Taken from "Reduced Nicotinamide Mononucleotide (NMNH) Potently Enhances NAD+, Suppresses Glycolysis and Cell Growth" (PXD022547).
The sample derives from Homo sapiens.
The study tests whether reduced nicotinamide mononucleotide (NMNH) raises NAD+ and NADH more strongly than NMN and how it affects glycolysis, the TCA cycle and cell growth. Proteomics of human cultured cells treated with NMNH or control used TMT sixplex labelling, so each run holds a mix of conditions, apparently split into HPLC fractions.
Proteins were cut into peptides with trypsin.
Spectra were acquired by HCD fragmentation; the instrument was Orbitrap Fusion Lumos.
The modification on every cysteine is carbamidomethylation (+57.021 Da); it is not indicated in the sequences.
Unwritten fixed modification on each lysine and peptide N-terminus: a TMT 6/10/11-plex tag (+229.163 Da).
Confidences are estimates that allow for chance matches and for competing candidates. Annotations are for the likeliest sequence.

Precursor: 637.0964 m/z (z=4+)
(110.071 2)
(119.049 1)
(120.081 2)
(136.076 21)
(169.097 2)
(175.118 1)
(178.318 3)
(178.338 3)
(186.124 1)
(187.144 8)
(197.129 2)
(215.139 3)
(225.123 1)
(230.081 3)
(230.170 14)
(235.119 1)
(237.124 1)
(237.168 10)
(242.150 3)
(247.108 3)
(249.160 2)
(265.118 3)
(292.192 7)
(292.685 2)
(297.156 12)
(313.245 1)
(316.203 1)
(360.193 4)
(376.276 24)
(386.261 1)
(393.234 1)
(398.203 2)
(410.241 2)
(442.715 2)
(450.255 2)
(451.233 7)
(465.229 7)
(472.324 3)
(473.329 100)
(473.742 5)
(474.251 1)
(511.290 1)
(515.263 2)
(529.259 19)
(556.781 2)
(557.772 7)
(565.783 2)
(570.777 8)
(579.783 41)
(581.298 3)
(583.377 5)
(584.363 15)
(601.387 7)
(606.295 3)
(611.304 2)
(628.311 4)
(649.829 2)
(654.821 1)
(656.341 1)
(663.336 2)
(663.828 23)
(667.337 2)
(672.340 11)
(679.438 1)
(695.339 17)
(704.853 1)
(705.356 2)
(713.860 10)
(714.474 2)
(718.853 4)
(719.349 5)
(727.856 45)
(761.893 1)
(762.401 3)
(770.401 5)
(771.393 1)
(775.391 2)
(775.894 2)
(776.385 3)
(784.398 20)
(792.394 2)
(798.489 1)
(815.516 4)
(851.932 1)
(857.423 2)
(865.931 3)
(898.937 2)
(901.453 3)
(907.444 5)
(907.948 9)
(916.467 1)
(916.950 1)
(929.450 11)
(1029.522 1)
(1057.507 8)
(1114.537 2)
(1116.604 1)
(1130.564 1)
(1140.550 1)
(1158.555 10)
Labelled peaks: 376.276 is y1 +K, 473.329 is y2 +P, 237.168 is y2++, 601.387 is y3 +Q, 714.474 is y4 +L, 815.516 is y5 +T, 393.234 is b1 +Y, 450.255 is b2 +G, 581.298 is b3 +M, 695.339 is b4 +N, 792.394 is b5 +P, 929.450 is b6 +H, 465.229 is b6++, 1057.507 is b7 +Q, 529.259 is b7++, 1158.555 is b8 +T, 579.783 is b8++, 628.311 is b9++ +P, 663.828 is b10++ +A, 727.856 is b11++ +Q, 784.398 is b12++ +L, 865.931 is b13++ +Y, 583.377 is y3-H2O, 584.363 is y3-NH3, 292.685 is y3-NH3++, 798.489 is y5-NH3, 1140.550 is b8-H2O, 570.777 is b8-H2O++, 654.821 is b10-H2O++, 718.853 is b11-H2O++, 719.349 is b11-NH3++, 775.391 is b12-H2O++, 857.423 is b13-NH3++, 907.444 is b14-H2O++, 907.948 is b14-NH3++, 901.453 is a6, 1029.522 is a7, 1130.564 is a8, 169.097 is int(PA), 187.144 is int(TL-CO), 197.129 is int(TL-H2O), 215.139 is int(TL), 235.119 is int(PH), 237.124 is int(YT-CO), 242.150 is int(QL), 247.108 is int(YT-H2O), 265.118 is int(YT), 297.156 is int(PAQ), 398.203 is int(QTPA), 410.241 is int(PAQL), 110.071 is immonium H, 136.076 is immonium Y, 230.170 is tag ion, 775.894 is b12-H2O++ iso1
Interpretation: YGMNPHQTPAQLYTLQPK
Match confidence: 99%
Modified residues: only the fixed ones
Theoretical neutral mass: 2544.3565 Da
Mass error: +0.0 ppm
Matched intensity: 80%
Cleavages seen: 17 of 17
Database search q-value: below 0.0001
Source protein: Bifunctional purine biosynthesis protein ATIC (ATIC, P31939)
Location: 208-225
Organism: Homo sapiens
Observed mass: 2544.356 Da